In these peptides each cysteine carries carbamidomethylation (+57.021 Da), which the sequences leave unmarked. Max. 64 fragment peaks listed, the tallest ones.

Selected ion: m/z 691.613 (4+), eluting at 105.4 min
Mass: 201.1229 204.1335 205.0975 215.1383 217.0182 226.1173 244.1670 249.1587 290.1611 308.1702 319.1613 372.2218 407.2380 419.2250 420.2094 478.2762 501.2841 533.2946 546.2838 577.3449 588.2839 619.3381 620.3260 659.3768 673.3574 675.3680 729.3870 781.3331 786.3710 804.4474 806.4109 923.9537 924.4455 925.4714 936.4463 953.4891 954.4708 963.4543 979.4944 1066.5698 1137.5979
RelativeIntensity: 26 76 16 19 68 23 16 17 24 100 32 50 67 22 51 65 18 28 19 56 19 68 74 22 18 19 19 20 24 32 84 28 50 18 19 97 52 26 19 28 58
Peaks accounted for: 201.12 int. SL; 204.13 y2; 215.14 int. LT; 290.16 b3-H2O; 308.17 b3; 319.16 y3; 407.24 b4; 420.21 y4; 478.28 b5; 533.29 y5; 577.34 b6; 620.33 y6; 673.36 y7-H2O; 804.45 y8; 806.41 b8; 923.95 b17^2+; 936.45 b9-NH3; 953.49 b9; 979.49 y18^2+; 1066.57 b10; 1137.60 b11
Candidates:
1) AVHVAVDNFLATSKYDDIIASLTN[Deamidated]GK	98%
Modifications: deamidation on N24 | Calculated mass: 2762.4127 Da | Bond coverage: 15 of 25 | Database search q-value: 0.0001 | From protein: PTS system mannitol-specific EIICB component (mtlA, Q9KJ75) | Organism: Streptococcus mutans | Measured neutral mass: 2762.423 Da | Residues the ladder does not order: A1-H3, D7-N8, T12-D17, I19-A20, G25-K26

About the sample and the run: The origin of the sample is Streptococcus mutans serotype C. Recorded for this sample: material: cytoplasmic membrane; medium: Terleckyj defined medium; genotype: srtA deletion. The enzyme used for digestion was trypsin. Mass spectrometer: Q Exactive HF.